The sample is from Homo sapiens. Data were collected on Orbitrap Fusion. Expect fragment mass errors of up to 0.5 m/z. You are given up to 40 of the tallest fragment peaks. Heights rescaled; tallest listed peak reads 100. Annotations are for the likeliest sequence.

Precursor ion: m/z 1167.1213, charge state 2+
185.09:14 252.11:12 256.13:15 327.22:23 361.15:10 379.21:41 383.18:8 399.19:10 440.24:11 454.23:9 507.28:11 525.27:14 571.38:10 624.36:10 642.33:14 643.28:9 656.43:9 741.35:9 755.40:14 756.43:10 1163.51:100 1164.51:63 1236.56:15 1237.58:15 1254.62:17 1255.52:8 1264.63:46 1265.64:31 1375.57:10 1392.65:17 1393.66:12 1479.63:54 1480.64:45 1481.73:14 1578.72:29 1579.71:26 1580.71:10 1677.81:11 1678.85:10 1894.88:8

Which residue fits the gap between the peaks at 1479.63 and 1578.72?
It works out to 99.09, which fits valine (V) (residue mass 99.07).

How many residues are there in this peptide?
24 residues.

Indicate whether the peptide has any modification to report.
Yes, this peptide has a heavy SILAC label on R24.

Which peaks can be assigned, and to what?
mz,ion
379.21,y3 +PPR[+10.0083]
507.28,y5 +GA
1163.51,y12
1264.63,y13 +T
1392.65,y14 +Q
1479.63,y15 +S
1578.72,y16 +V
1677.81,y17 +V
256.13,b3 +LAA
327.22,b4 +A
440.24,b5 +I
656.43,b7 +SE
755.40,b8 +V
361.15,y3-H2O
1375.57,y14-NH3
185.09,y1 or b2
1164.51,y12 isotope
1265.64,y13 isotope
1393.66,y14 isotope
1480.64,y15 isotope
1579.71,y16 isotope
1678.85,y17 isotope

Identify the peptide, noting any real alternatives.
LAAAISEVVSQTPASTTQAGAPPR[+10.0083]
Confidence: 0.99

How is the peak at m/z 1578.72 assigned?
m/z 1578.72 represents y16, namely the last 16 residues (VSQTPASTTQAGAPPR), charge 1+.